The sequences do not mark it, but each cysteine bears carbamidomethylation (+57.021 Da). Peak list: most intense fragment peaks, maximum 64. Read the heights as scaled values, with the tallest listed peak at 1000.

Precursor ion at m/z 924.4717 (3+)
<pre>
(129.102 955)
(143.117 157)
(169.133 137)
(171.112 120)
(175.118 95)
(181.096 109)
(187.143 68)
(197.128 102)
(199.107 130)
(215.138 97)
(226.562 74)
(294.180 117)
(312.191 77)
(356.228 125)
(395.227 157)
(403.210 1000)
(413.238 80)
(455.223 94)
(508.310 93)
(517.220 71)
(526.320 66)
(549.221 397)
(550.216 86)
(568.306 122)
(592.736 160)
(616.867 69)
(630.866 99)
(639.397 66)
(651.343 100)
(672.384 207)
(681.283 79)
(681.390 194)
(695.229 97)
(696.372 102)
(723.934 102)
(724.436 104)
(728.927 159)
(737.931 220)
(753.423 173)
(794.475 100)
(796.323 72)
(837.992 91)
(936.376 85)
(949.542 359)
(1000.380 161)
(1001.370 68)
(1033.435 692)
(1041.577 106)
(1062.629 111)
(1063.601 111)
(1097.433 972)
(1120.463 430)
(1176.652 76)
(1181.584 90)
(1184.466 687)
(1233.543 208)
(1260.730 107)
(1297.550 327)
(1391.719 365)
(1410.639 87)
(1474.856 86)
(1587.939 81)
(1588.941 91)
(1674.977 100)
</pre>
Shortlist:
1. GLKGPDGKPVPTLTLLSPGM(+15.99)DYDPMR	0.99
PTMs: oxidation on M20; Molecular formula: C122H199N31O38S2; Theoretical neutral mass: 2770.4034 Da; Share of listed intensity explained: 77%; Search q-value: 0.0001; Protein match: ABC-type dipeptide transport system, periplasmic component (Ferpe_1462, H9UDD8); Measured neutral mass: 2770.393 Da; Order not shown by the fragments: G1-L2, K3-G4, P5-D6, G7-K8, P9-V10, P11-L13, G19-M20, D21-D23, P24-M25
Ion assignments:
| m/z | ion |
|---|---|
| 403.210 | y3 |
| 1097.433 | y9 |
| 1033.435 | y9-CH4SO |
| 1184.466 | y10 |
| 1120.463 | y10-CH4SO |
| 549.221 | y9(2+) |
| 949.542 | b10 |
| 1297.550 | y11 |
| 737.931 | b15(2+) |
| 1233.543 | y11-CH4SO |
| 672.384 | b14-H2O(2+) |
| 681.390 | b14(2+) |
| 753.423 | b8 |
| 1000.380 | y8 |
| 592.736 | y10(2+) |
| 728.927 | b15-H2O(2+) |
| 395.227 | int(PVPT) |
| 143.117 | a2 |
| 169.133 | int(PV-CO) |
| 199.107 | int(PT) |
| 356.228 | b4 |
| 568.306 | b6 |
| 171.112 | b2 |
| 294.180 | int(PVP) |
| 181.096 | int(PT-H2O) |
| 1260.730 | b13 |
| 197.128 | int(PV) |
| 1674.977 | b17 |
| 794.475 | b16(2+) |
| 630.866 | b13(2+) |
| 695.229 | int(PGM(+15.99)DYD) |
| 215.138 | int(TL) |
| 175.118 | y1 |
| 508.310 | int(PVPTL) |
| 1588.941 | b16+i |
| 837.992 | b17(2+) |
| 1410.639 | y12 |
| 1474.856 | b15 |
| 1587.939 | b16 |
| 413.238 | int(PTLT) |
| 312.191 | int(PTL) |
| 796.323 | y6 |
| 517.220 | y9-CH4SO(2+) |
| 187.143 | int(TL-CO) |
| 526.320 | int(PTLTL) |

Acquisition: Sampled organism(s): Fervidobacterium pennivorans DSM 9078. Proteins were digested with trypsin. Instrument: Orbitrap Exploris 480.